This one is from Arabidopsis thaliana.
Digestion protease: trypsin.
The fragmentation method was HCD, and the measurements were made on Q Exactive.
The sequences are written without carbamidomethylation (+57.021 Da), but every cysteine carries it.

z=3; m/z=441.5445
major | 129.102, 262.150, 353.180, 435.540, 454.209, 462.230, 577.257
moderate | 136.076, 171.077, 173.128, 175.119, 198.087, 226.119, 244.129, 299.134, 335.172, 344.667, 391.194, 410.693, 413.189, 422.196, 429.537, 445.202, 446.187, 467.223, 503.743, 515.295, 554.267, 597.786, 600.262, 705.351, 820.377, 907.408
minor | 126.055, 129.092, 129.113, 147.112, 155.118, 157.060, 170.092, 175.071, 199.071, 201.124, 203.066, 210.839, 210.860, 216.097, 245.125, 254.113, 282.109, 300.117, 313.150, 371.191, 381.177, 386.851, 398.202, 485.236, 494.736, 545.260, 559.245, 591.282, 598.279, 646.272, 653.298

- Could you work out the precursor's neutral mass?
  It is 1321.612 Da, since (m/z − 1.00728) × 3 gives that value.

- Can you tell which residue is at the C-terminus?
  It is arginine (R).

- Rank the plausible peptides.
  QSTVSDKDAESR
Confidence: 0.99

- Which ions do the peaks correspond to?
  129.11 [imm R]; 173.13 [int(TV-CO)]; 175.07 [int(SD-CO)]; 175.12 [y1]; 198.09 [b2-H2O]; 199.07 [b2-NH3]; 201.12 [int(TV)]; 203.07 [int(SD)]; 216.10 [b2]; 244.13 [int(DK)]; 245.13 [y2-NH3]; 262.15 [y2]; 299.13 [b3-H2O]; 300.12 [b3-NH3]; 344.67 [y6-NH3++]; 353.18 [y6++]; 391.19 [y3]; 398.20 [b4-H2O]; 410.69 [y7++]; 422.20 [b8-H2O++]; 435.54 [prec-H2O+++]; 445.20 [y4-NH3]; 446.19 [int(SDKD)]; 454.21 [y8++]; 462.23 [y4]; 485.24 [b5-H2O]; 494.74 [y9-H2O++]; 503.74 [y9++]; 545.26 [y10-H2O++]; 554.27 [y10++]; 559.25 [y5-H2O]; 577.26 [y5]; 597.79 [y11++]; 600.26 [b6-H2O]; 705.35 [y6]; 820.38 [y7]; 907.41 [y8]